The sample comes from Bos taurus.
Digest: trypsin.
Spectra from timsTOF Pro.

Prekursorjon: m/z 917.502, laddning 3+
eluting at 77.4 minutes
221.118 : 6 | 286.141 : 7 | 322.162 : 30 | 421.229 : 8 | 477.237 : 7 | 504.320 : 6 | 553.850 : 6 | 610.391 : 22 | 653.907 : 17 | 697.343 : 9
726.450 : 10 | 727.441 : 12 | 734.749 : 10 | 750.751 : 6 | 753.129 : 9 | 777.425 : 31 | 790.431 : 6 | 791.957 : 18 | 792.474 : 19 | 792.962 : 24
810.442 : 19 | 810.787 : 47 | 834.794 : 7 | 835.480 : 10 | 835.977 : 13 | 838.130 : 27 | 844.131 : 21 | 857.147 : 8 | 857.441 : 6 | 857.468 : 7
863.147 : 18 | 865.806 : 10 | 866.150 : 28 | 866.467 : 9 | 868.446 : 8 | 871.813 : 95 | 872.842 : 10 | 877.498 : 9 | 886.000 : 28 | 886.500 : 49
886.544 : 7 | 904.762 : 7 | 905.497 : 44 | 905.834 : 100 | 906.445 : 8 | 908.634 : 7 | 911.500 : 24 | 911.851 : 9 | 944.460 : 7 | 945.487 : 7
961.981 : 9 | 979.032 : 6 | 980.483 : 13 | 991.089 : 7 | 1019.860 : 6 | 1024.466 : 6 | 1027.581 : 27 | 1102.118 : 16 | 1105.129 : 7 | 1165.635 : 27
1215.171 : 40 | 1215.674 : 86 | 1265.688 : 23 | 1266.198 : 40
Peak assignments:
y3	322.162
y4	421.229
y6	697.343
y9	980.483
b6	726.450
b10²⁺	553.850
b11²⁺	610.391
b12²⁺	653.907
b13²⁺	727.441
b14²⁺	791.957
b15²⁺	835.480
b16²⁺	886.000
b19²⁺	1027.581
b21²⁺	1165.635
b22²⁺	1215.171
b23²⁺	1265.688
precursor-H2O³⁺	911.500
int(STP)	286.141
int(LSFE)	477.237
b15²⁺ M+1	835.977
b16²⁺ M+1	886.500
b22²⁺ M+1	1215.674
b23²⁺ M+1	1266.198
Proposed peptides: {"KQDLLKPAVLLSFESTPSVFEVTTT": 0.99}
Mods: none
Monoisotopic mass: 2749.4790 Da
Intensity explained: 43%
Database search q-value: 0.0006
Organism: Bos taurus
Measured neutral mass: 2749.484 Da